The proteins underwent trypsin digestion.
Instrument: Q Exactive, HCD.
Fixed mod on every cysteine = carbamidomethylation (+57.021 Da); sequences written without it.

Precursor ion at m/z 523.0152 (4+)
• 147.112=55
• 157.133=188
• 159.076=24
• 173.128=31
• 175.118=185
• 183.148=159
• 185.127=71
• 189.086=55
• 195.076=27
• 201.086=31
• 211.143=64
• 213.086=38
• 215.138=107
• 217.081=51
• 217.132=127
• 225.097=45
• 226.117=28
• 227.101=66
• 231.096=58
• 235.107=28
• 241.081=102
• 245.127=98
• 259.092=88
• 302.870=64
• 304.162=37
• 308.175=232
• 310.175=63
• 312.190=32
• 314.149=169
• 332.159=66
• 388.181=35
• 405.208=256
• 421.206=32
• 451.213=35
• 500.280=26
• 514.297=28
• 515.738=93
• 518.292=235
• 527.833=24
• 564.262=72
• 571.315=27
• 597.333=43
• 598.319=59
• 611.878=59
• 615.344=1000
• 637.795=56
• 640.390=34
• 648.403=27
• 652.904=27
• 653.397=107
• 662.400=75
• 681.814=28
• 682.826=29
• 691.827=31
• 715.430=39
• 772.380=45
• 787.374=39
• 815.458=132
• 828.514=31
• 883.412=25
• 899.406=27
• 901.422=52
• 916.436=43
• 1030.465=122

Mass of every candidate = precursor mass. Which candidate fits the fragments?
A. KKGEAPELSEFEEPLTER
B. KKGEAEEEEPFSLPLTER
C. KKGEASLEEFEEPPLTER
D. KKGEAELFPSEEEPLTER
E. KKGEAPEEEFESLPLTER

B. Match counts for b and y ions: 7 for A, 15 for B, 7 for C, 7 for D and 9 for E.

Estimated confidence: very high, 99%
Matched peaks: 175.12 [y1], 183.15 [int. LP-CO], 201.09 [int. EA], 211.14 [int. LP], 213.09 [int. TE-H2O], 215.14 [int. LT], 217.13 [int. PF-CO], 227.10 [int. EP], 231.10 [int. TE], 235.11 [int. FS], 241.08 [int. EE-H2O], 245.13 [int. PF], 259.09 [int. EE], 304.16 [y2], 308.18 [y5²⁺], 312.19 [int. PLT], 314.15 [int. PFS-H2O], 332.16 [int. PFS], 388.18 [y3-NH3], 405.21 [y3], 451.21 [b8²⁺], 500.28 [y4-H2O], 514.30 [b5], 515.74 [b9²⁺], 518.29 [y4], 564.26 [b10²⁺], 597.33 [y5-H2O], 598.32 [y5-NH3], 615.34 [y5], 637.80 [b11²⁺], 772.38 [b7], 815.46 [y7], 883.41 [b8-H2O], 901.42 [b8], 1030.47 [b9]